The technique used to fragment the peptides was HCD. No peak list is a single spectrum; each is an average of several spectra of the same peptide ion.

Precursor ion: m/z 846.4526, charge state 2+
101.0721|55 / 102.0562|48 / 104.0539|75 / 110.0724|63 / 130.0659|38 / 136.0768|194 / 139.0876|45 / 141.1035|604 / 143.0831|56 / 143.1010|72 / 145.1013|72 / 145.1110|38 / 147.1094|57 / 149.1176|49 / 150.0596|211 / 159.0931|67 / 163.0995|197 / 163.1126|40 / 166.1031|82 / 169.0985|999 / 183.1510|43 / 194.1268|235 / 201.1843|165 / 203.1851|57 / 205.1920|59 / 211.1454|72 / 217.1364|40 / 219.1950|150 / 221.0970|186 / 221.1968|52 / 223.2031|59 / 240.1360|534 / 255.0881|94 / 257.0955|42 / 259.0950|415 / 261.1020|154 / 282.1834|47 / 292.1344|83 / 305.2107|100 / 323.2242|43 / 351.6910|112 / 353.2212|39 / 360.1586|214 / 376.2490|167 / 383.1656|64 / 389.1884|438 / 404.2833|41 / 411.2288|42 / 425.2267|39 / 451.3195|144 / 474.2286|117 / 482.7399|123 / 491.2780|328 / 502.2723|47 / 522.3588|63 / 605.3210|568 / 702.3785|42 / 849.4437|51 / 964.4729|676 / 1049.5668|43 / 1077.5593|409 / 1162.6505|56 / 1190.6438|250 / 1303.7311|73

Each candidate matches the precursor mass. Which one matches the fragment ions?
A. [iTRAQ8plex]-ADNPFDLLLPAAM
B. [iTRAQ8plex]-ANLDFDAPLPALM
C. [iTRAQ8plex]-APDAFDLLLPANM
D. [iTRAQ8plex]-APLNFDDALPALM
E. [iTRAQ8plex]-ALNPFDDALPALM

A, that is, [iTRAQ8plex]-ADNPFDLLLPAAM. Tally of matched b and y ions: 14 for A, 2 for B, 2 for C, 3 for D and 3 for E.

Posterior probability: 99%
Fragment matches: 150.0596 [y_1], 221.0970 [y_2], 292.1344 [y_3], 389.1884 [y_4], 502.2723 [y_5], 376.2490 [b_1], 491.2780 [b_2], 605.3210 [b_3], 702.3785 [b_4], 849.4437 [b_5], 964.4729 [b_6], 1077.5593 [b_7], 1190.6438 [b_8], 1303.7311 [b_9], 1049.5668 [a_7], 1162.6505 [a_8], 240.1360 [int(PAA)], 282.1834 [int(LPA)], 353.2212 [int(LPAA)], 360.1586 [int(PFD)], 104.0539 [imm M], 305.2107 [tag ion]